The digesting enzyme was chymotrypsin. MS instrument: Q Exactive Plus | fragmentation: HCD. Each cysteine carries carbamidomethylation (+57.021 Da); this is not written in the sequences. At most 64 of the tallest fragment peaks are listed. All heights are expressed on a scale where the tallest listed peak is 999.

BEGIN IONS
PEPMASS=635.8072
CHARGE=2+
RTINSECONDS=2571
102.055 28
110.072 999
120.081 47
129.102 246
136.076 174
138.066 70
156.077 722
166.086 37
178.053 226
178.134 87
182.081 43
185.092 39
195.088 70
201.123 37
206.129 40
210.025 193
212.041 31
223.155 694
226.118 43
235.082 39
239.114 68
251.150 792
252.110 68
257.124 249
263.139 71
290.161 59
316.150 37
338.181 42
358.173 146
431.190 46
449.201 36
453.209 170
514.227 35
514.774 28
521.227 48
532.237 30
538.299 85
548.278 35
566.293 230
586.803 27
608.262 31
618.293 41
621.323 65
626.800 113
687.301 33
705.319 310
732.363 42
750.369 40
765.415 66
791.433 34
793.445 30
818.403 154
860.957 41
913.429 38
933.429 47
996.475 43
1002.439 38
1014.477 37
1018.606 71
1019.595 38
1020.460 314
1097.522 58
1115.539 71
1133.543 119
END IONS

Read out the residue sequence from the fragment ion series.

The precursor at m/z 635.8072, charge 2+, has a neutral mass of 1269.600 Da.

The y-ion series, read from the C-terminus, with a start of 19.018 (water plus a proton):
y1 156.077: +137.059 = H
y2 257.124: +101.047 = T
y3 358.173: +101.049 = T
y4 521.227: +163.054 = Y
y5 608.262: +87.035 = S
y6 705.319: +97.057 = P
y7 818.403: +113.084 = L/I
y8 933.429: +115.026 = D
y9 1020.460: +87.031 = S
y10 1133.543: +113.083 = L/I
Subtract the last y ion from the whole peptide (MH+): 137.06 = H

The b series is read from the N-terminus and starts from a proton (1.007):
b2 251.150: +250.143 = perhaps H + L/I (order unknown)
b3 338.181: +87.031 = S
b4 453.209: +115.028 = D
b5 566.293: +113.084 = L/I
b7 750.369: +184.076 = perhaps P + S (order unknown)
b8 913.429: +163.060 = Y
b9 1014.477: +101.048 = T
b10 1115.539: +101.062 = T
From: last b ion; to: whole peptide (MH+ - H2O); difference: 137.06 = H

The peptide HLSDLPSYTTH is the match, with a theoretical mass of 1269.599 Da. The mass differences alone cannot distinguish L from I.

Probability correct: 0.99
Fragment annotation: 110.072 [imm H], 136.076 [imm Y], 138.066 [y1-H2O], 156.077 [y1], 185.092 [internal PS], 201.123 [internal LS], 223.155 [a2], 239.114 [y2-H2O], 251.150 [b2], 257.124 [y2], 316.150 [internal LSD], 338.181 [b3], 358.173 [y3], 449.201 [internal PSYT], 453.209 [b4], 521.227 [y4], 538.299 [a5], 548.278 [b5-H2O], 566.293 [b5], 608.262 [y5], 626.800 [precursor-H2O++], 687.301 [y6-H2O], 705.319 [y6], 732.363 [b7-H2O], 750.369 [b7], 818.403 [y7], 913.429 [b8], 933.429 [y8], 996.475 [b9-H2O], 1002.439 [y9-H2O], 1014.477 [b9], 1020.460 [y9], 1097.522 [b10-H2O], 1115.539 [b10], 1133.543 [y10]